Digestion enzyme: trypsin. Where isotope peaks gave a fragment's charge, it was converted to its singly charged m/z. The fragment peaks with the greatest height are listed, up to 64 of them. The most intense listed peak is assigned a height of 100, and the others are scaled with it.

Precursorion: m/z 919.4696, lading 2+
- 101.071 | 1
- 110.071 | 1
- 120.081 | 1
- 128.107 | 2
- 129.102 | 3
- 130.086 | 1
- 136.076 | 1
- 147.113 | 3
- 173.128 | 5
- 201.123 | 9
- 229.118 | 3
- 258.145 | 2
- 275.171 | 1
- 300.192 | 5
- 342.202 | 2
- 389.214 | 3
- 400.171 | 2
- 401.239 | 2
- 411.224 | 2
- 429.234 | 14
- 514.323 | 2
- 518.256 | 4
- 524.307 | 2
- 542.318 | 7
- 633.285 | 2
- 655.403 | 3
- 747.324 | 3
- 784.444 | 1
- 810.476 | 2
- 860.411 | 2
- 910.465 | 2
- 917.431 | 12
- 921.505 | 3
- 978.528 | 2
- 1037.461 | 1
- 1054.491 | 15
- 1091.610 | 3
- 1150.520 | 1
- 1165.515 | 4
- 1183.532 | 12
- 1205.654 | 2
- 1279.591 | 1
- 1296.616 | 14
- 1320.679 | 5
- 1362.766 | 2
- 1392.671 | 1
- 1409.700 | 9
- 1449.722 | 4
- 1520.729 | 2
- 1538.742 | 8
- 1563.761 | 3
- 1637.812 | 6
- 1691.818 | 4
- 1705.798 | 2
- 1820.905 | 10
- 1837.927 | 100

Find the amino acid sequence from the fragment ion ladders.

Charge 2+ and m/z 919.4696 put the neutral mass of the precursor at 1836.925 Da.

For the y series, read from the C-terminus and start from water plus a proton (19.018):
y1 147.113: +128.095 = K
y2 275.171: +128.058 = Q
y3 389.214: +114.043 = N
y4 518.256: +129.042 = E
y5 633.285: +115.029 = D
y6 747.324: +114.039 = N
y7 860.411: +113.087 = L/I
y8 917.431: +57.020 = G
y9 1054.491: +137.060 = H
y10 1183.532: +129.041 = E
y11 1296.616: +113.084 = L/I
y12 1409.700: +113.084 = L/I
y13 1538.742: +129.042 = E
y14 1637.812: +99.070 = V
Going from the last y ion to the whole peptide (MH+): 200.12 = maybe L/I + S, or T + V; order not shown

b series from the N-terminal end, starting value H+ (1.007):
b2 201.123: +200.116 = maybe L/I + S, or T + V; order not shown
b3 300.192: +99.069 = V
b4 429.234: +129.042 = E
b5 542.318: +113.084 = L/I
b6 655.403: +113.085 = L/I
b7 784.444: +129.041 = E
b8 921.505: +137.061 = H
b9 978.528: +57.023 = G
b10 1091.610: +113.082 = L/I
b11 1205.654: +114.044 = N
b12 1320.679: +115.025 = D
b13 1449.722: +129.043 = E
b14 1563.761: +114.039 = N
b15 1691.818: +128.057 = Q
Interval from the last b ion to the full peptide (MH+ less H2O): 128.10 = K

Combined: {200.116}VELLEHGLNDENQK. These steps give only the mass of each gap. L stands for leucine or isoleucine, which have the same mass.

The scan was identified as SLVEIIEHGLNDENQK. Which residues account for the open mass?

SL accounts for the 200.116 gap (calc. 200.116).
Its calculated mass is 1836.922 Da, and the precursor gives 1836.925.

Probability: 99%
Ion assignments:
- precursor, 1837.927
- y_9, 1054.491
- y_11, 1296.616
- b_4, 429.234
- y_8, 917.431
- y_10, 1183.532
- y_12, 1409.700
- b_2, 201.123
- y_13, 1538.742
- b_5, 542.318
- y_14, 1637.812
- b_3, 300.192
- b_12, 1320.679
- a_2, 173.128
- y_10-H2O, 1165.515
- b_13, 1449.722
- y_4, 518.256
- b_15, 1691.818
- b_8, 921.505
- b_14, 1563.761
- y_3, 389.214
- y_1, 147.113
- y_6, 747.324
- b_10, 1091.610
- y_1-H2O, 129.102
- int(VE), 229.118
- b_6, 655.403
- b_9, 978.528
- b_11, 1205.654
- y_2-NH3, 258.145
- a_5, 514.323
- b_5-H2O, 524.307
- b_4-H2O, 411.224
- y_13-H2O, 1520.729
- int(LVE), 342.202
- a_4, 401.239
- y_7, 860.411
- precursor-H2O 2+, 910.465
- y_5, 633.285
- y_2, 275.171
- y_11-NH3, 1279.591
- imm. H, 110.071
- b_7, 784.444
- y_9-NH3, 1037.461
- imm. Q, 101.071
- y_1-NH3, 130.086
- y_12-NH3, 1392.671